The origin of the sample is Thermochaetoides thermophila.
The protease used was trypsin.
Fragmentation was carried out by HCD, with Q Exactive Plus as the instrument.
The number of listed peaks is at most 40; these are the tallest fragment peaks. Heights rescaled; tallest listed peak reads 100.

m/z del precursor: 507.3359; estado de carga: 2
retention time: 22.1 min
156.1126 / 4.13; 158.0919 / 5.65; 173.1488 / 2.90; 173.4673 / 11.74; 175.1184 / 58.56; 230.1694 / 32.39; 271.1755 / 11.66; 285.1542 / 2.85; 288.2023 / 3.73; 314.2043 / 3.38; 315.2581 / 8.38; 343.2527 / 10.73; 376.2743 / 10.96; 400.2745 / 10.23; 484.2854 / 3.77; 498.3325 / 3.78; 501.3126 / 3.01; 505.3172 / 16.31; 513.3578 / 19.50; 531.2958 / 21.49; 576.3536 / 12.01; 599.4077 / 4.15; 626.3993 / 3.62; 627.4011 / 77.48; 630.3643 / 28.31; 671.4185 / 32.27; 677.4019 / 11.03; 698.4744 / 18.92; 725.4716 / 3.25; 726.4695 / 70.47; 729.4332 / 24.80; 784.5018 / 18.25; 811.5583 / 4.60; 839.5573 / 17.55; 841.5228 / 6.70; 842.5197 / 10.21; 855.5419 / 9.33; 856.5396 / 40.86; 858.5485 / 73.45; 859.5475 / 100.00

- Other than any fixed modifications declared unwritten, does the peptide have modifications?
  Yes, this peptide carries a TMT 6/10/11-plex tag on the N-terminus.

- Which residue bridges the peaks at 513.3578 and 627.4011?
  Peak-to-peak difference 114.0433; matches asparagine (N), residue mass 114.0429.

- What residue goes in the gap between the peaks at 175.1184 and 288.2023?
  A gap of 113.0839 fits leucine or isoleucine (L/I), residue mass 113.0841.

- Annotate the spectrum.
  175.1184 is y1 +R | 288.2023 is y2 +I | 501.3126 is y4 +NV | 671.4185 is y6 +GI | 343.2527 is b1 +[TMT6plex]-L | 400.2745 is b2 +G | 513.3578 is b3 +I | 627.4011 is b4 +N | 726.4695 is b5 +V | 839.5573 is b6 +I | 158.0919 is y1-17 | 271.1755 is y2-17 | 484.2854 is y4-17 | 315.2581 is a1 | 599.4077 is a4 | 698.4744 is a5 | 811.5583 is a6 | 498.3325 is parent-18^2+ | 285.1542 is internal GIN | 230.1694 is tag ion

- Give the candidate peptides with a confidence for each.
  [TMT6plex]-LGINVIR (confidence 99%)
Further peaks fit a co-eluting peptide: [TMT6plex]-VSDVVLTAEK[TMT6plex]/3 at m/z 506.97, with 376.2743 is y1 | 505.3172 is y2 | 531.2958 is b3 | 576.3536 is y3 | 630.3643 is b4 | 677.4019 is y4 | 729.4332 is b5 | 842.5197 is b6